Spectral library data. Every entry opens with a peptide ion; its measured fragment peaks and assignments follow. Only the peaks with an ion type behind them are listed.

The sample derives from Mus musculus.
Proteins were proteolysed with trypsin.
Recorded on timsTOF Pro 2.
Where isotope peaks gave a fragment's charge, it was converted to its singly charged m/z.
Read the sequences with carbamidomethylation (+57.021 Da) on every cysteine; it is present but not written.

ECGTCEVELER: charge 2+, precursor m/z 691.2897
1381.567	1.000 p
1234.517	0.026 y10-H2O
1035.484	0.020 y8
934.427	0.180 y7
836.287	0.034 b7
818.274	0.106 b7-H2O
774.398	0.173 y6
756.380	0.019 y6-H2O
719.209	0.081 b6-H2O
645.354	0.139 y5
626.765	0.058 y10++
590.165	0.029 b5-H2O
546.285	0.290 y4
537.752	0.035 y9-H2O++
430.137	0.101 b4-H2O
417.244	0.183 y3
304.159	0.082 y2
272.066	0.055 b2-H2O
Conf.: very strong, 99%